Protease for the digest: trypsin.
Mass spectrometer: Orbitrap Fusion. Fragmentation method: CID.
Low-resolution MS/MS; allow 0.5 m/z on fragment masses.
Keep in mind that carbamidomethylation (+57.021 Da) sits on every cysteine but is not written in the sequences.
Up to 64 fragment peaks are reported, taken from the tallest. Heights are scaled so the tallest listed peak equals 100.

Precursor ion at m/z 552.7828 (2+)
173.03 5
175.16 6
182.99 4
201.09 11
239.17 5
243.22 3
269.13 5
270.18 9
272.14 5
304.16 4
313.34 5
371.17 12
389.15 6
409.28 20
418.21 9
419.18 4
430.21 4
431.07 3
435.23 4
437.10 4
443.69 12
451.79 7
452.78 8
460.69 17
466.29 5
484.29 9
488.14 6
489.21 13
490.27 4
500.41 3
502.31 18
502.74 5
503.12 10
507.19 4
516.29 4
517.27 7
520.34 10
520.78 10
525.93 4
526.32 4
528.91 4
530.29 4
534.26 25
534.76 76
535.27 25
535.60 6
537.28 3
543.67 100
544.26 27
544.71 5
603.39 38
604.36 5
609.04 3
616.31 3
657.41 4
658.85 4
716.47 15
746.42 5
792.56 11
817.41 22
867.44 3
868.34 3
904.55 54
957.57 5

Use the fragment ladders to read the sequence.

The 2+ precursor at m/z 552.7828 corresponds to a neutral mass of 1103.551 Da.

For the y series, read from the C-terminus and start from water plus a proton (19.018):
y1 175.16: +156.14 = R
y2 304.16: +129.00 = E
y3 418.21: +114.05 = N
y4 489.21: +71.00 = A
y5 603.39: +114.18 = N
y6 716.47: +113.08 = L/I
y7 817.41: +100.94 = T
y8 904.55: +87.14 = S
The gap from the last y ion to the whole peptide (MH+) is 200.01, which corresponds to a gap consistent with A + E, or L/I + S, or T + V

The b ions, taken from the N-terminus, build up from a proton (1.007):
b2 201.09: +200.08 = a gap consistent with A + E, or L/I + S, or T + V
b4 389.15: +188.06 = a gap consistent with G + M, or S + T
b5 502.31: +113.16 = L/I
b6 616.31: +114.00 = N

These singly charged ions give only part of the sequence: [200.08]STLNANER. L = Leu or Ile.

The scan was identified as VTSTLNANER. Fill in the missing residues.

200.08 Da is VT, whose residues add up to 200.116.
Calculated mass 1103.557 Da; observed 1103.551 Da.

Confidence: high, 99%
Fragment matches: p-H2O^2 = 543.67 | y8 = 904.55 | y5 = 603.39 | y7 = 817.41 | y7^2 = 409.28 | b5 = 502.31 | y6 = 716.47 | y4 = 489.21 | y8-H2O^2 = 443.69 | b4-H2O = 371.17 | b2 = 201.09 | b3-H2O = 270.18 | b5-H2O = 484.29 | y3 = 418.21 | y8^2 = 452.78 | y1 = 175.16 | b4 = 389.15 | y5 iso1 = 604.36 | y4 iso1 = 490.27 | y2 = 304.16 | b6 = 616.31